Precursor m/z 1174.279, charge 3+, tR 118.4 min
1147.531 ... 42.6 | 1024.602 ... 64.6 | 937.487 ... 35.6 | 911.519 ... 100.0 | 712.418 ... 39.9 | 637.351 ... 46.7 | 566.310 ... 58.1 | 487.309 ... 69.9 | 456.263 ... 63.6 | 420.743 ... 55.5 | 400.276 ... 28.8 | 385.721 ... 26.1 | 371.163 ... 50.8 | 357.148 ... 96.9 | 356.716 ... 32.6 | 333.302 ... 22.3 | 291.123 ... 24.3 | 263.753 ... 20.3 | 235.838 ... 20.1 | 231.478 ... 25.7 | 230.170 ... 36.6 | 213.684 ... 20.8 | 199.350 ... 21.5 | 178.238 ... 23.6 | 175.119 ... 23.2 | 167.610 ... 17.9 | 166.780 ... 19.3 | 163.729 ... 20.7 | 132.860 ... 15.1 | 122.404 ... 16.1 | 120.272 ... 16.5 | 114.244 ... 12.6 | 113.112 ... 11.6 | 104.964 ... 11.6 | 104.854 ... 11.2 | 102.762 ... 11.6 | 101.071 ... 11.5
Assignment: [+229.1629]-AVSPQQAIVIADQNNASIQYDQTAQAPFFR
Match probability: 90%
Competing matches: none close
PTMs: a TMT 6/10/11-plex tag on the N-terminus
Molecular formula: C153[13C]4H243N42[15N]O49
Calculated monoisotopic mass: 3519.7949 Da
Share of listed intensity explained: 42%
Bonds covered: 9 of 29
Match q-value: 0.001
Neutral mass: 3519.815 Da
Order taken from the database: A1-V2, P4-Q5, Q6-A7, V9-Q22, T23-Q25, P27-F29
Peak identities:
* 175.119 = y1 +R
* 566.310 = y4 +PFF
* 637.351 = y5 +A
* 937.487 = y8 +TAQ
* 400.276 = b2 +[+229.1629]-AV
* 487.309 = b3 +S
* 712.418 = b5 +PQ
* 911.519 = b7 +QA
* 1024.602 = b8 +I
* 101.071 = immonium Q
* 230.170 = tag ion

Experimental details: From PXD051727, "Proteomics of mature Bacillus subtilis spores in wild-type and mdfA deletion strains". The biological source of the sample is Bacillus subtilis PY79. Spores lysed in 8 M urea, reduced with TCEP, alkylated with chloroacetamide, digested with LysC and trypsin, C18 desalted, TMT10plex labelled, high-pH reversed-phase fractionated into 8 fractions; nano-UPLC C18 with Orbitrap Fusion Lumos HCD data-dependent acquisition. Sample details: strain: PY79; material: mature spores; extract: high pH reversed-phase peptide fraction; fraction: 5. The proteins were cleaved with trypsin.